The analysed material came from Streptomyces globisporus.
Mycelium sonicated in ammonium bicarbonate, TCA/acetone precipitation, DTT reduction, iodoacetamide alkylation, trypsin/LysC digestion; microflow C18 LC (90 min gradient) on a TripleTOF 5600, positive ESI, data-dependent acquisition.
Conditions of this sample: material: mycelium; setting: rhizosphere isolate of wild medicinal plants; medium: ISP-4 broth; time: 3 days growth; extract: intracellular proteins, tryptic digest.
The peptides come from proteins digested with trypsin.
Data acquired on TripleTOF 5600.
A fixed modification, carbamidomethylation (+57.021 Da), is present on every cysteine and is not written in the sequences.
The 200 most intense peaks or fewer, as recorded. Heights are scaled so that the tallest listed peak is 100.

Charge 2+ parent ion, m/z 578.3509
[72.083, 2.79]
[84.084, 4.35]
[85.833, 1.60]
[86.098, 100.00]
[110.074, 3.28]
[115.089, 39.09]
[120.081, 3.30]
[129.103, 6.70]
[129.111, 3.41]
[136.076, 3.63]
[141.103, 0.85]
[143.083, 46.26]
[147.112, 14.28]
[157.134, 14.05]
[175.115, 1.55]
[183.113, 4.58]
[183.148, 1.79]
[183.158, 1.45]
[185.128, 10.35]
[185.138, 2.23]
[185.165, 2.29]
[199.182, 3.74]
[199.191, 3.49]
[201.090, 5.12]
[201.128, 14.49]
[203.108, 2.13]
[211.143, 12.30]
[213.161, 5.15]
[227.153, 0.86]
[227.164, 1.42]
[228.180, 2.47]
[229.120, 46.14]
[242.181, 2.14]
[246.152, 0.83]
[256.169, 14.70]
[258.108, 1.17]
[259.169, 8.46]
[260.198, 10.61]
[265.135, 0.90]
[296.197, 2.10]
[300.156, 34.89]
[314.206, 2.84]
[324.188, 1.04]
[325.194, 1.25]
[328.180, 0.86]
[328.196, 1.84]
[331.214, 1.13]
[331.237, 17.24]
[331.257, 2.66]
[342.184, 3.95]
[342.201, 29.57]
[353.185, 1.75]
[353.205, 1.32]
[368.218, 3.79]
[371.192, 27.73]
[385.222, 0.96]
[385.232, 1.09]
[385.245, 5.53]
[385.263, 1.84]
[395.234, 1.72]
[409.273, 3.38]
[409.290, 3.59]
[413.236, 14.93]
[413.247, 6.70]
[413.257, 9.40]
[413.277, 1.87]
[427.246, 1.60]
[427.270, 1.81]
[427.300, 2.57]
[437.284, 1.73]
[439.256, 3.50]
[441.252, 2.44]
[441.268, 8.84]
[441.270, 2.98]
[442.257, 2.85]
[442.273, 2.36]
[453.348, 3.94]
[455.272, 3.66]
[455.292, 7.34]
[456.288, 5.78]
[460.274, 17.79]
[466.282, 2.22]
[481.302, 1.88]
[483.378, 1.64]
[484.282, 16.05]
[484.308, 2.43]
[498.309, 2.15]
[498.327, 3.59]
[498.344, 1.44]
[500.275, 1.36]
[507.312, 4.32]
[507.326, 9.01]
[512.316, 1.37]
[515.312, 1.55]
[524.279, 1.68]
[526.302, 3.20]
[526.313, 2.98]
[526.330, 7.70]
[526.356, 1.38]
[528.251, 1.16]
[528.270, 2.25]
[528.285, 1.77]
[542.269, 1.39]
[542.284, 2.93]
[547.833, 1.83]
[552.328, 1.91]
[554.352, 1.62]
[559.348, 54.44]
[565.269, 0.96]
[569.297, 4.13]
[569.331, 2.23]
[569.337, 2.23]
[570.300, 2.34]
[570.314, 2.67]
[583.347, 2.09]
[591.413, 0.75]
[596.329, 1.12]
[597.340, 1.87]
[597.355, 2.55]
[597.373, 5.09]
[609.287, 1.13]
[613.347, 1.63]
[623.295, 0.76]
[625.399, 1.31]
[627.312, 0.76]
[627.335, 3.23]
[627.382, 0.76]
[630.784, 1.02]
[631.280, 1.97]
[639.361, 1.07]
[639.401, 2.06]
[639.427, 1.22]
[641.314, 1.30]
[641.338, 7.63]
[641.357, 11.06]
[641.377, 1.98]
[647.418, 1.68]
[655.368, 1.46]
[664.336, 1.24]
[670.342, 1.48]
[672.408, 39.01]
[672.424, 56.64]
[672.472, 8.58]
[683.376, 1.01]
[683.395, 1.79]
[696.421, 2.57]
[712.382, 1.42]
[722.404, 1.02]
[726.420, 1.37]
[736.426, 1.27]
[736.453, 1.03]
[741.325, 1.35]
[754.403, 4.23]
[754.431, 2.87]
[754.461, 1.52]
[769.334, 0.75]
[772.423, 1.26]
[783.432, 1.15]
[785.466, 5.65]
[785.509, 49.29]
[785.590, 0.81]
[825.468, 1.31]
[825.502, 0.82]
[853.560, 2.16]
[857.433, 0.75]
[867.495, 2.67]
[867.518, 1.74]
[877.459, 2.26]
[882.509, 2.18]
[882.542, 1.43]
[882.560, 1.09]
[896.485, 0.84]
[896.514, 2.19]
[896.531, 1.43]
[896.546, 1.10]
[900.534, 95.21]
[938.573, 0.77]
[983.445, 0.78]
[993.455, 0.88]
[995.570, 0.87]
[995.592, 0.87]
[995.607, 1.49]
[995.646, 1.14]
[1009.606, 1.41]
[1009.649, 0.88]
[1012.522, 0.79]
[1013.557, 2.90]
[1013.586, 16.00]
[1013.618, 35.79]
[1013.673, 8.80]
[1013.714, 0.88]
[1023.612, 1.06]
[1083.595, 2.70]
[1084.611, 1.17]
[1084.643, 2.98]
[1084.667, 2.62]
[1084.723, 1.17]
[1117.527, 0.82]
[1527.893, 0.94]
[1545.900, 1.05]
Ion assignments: 72.08 is imm. V, 86.10 is imm. L/I, 129.10 is y1-H2O, 143.08 is b2, 147.11 is y1, 157.13 is int. AL-CO, 185.13 is int. AL, 185.17 is int. IV-CO, 213.16 is int. IV, 256.17 is b3, 260.20 is y2, 300.16 is int. ALD, 314.21 is y3-NH3, 331.24 is y3, 342.20 is int. LDL, 353.19 is b4-H2O, 371.19 is b4, 413.24 is int. ALDL, 441.27 is int. DLIV, 442.26 is y8-NH3++, 460.27 is y4, 484.28 is b5, 498.31 is y9-H2O++, 507.31 is y9++, 559.35 is y5, 569.34 is prec-H2O++, 597.36 is b6, 672.42 is y6, 696.42 is b7, 785.51 is y7, 825.47 is b8, 882.54 is y8-H2O, 896.51 is b9, 900.53 is y8, 995.61 is y9-H2O, 1009.61 is b10, 1013.62 is y9, 1084.67 is y10
Proposed sequence: AALDLIVEAIK
Estimated probability: 99%
Modified residues: none
Chemical formula: C53H94N12O16
Error: -3.3 ppm
Matched intensity: 57%
Backbone bonds with an ion: 10 of 10
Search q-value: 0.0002
Residues the ladder does not order: none